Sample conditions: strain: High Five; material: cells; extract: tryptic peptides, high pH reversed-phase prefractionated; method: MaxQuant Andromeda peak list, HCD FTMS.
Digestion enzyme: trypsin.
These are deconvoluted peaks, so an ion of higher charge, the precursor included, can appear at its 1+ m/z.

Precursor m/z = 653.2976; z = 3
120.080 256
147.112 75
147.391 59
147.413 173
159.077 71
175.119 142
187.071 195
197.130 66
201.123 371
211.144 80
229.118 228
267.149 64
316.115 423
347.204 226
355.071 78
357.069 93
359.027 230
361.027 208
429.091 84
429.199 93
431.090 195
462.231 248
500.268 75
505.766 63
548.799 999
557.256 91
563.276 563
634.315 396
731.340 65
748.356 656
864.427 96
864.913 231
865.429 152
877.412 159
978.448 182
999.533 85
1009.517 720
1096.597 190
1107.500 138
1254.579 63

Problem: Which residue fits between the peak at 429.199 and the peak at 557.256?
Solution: Measured gap 128.057 versus residue mass 128.059: a match to glutamine (Q).

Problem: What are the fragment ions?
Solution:
F immonium: 120.080
a2: 159.077
y1: 175.119
b2: 187.071
b3: 316.115
y3: 347.204
b4: 429.199
y4: 462.231
b5: 557.256
y5: 563.276
y6: 634.315
y7-NH3: 731.340
y7: 748.356
y8: 877.412
y9: 978.448
y10: 1107.500

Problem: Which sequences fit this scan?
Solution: ADEIQFFETENATDATR
Est. probability: 99%

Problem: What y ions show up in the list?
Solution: y1, y3, y4, y5, y6, y7, y8, y9 and y10.

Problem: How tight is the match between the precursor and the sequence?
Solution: A theoretical m/z of 653.2973 puts the error at +0.4 ppm.

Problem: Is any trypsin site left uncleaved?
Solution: No, none.

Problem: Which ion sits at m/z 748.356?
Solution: mz=748.356; ion=y7; description=the last 7 residues (NATDATR), charge 1+